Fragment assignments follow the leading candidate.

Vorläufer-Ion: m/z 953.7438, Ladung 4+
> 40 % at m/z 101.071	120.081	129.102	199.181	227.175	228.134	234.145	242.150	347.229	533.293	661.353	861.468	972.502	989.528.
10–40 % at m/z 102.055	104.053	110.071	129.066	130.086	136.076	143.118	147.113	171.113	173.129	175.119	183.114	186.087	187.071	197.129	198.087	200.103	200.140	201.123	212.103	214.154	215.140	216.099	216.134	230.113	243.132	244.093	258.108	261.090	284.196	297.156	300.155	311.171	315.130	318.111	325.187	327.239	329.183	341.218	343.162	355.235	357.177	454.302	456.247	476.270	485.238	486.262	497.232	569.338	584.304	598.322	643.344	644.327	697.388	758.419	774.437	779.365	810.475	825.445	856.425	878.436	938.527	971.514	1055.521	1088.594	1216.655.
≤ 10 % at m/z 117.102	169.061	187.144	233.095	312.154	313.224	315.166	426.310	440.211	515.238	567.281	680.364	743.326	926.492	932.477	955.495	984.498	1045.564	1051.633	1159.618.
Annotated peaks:
m/z 147.113: y1 +K
m/z 234.145: y2 +S
m/z 347.229: y3 +L
m/z 476.270: y4 +E
m/z 533.293: y5 +G
m/z 661.353: y6 +Q
m/z 774.437: y7 +I
m/z 861.468: y8 +S
m/z 989.528: y9 +Q
m/z 1088.594: y10 +V
m/z 1216.655: y12 +GA
m/z 227.175: b2 +II
m/z 284.196: b3 +G
m/z 355.235: b4 +A
m/z 454.302: b5 +V
m/z 697.388: b7 +DQ
m/z 810.475: b8 +I
m/z 938.527: b9 +Q
m/z 129.102: y1-H2O
m/z 130.086: y1-NH3
m/z 216.134: y2-H2O
m/z 643.344: y6-H2O
m/z 644.327: y6-NH3
m/z 971.514: y9-H2O
m/z 972.502: y9-NH3
m/z 486.262: y9-H2O 2+
m/z 680.364: b7-NH3
m/z 199.181: a2
m/z 327.239: a4
m/z 426.310: a5
m/z 129.066: GA internal
m/z 143.118: IG-CO internal
m/z 169.061: EG-H2O internal
m/z 171.113: IG internal
m/z 173.129: SI-CO internal
m/z 183.114: SI-H2O internal
m/z 186.087: QG internal
m/z 187.071: EG internal
m/z 187.144: LT-CO internal
m/z 197.129: LT-H2O internal
m/z 198.087: QS-H2O internal
m/z 200.103: QA internal
m/z 200.140: VQ-CO internal
m/z 201.123: SI internal
m/z 212.103: TQ-H2O internal
m/z 214.154: QI-CO internal
m/z 215.140: LT internal
m/z 216.099: QS internal
m/z 228.134: VQ internal
m/z 230.113: TQ internal
m/z 233.095: EM-CO internal
m/z 242.150: QI internal
m/z 243.132: LE internal
m/z 244.093: DQ internal
m/z 258.108: EGA internal
m/z 261.090: EM internal
m/z 297.156: VQS-H2O internal
m/z 300.155: GEL internal
m/z 311.171: QSI-H2O internal
m/z 315.130: QGE internal
m/z 315.166: VQS internal
m/z 318.111: MEG internal
m/z 329.183: QSI internal
m/z 341.218: IGAV internal
m/z 343.162: VDQ internal
m/z 357.177: DQI internal
m/z 456.247: VDQI internal
m/z 485.238: DQIQ internal
m/z 101.071: imm. Q
m/z 102.055: imm. E
m/z 104.053: imm. M
Candidates, best first:
* IIGAVDQIQLTQAQLEERQAEMEGAVQSIQGELSK at M+1 0.85
Chemical formula: C161H272N46O58S
Theoretical neutral mass: 3809.9469 Da
Intensity explained: 82%
From protein: Caveolae-associated protein 1 (CAVIN1, Q6NZI2)

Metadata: In terms of species, the sample is from Homo sapiens. Peptides were generated by digestion with trypsin. Spectra were acquired by HCD fragmentation.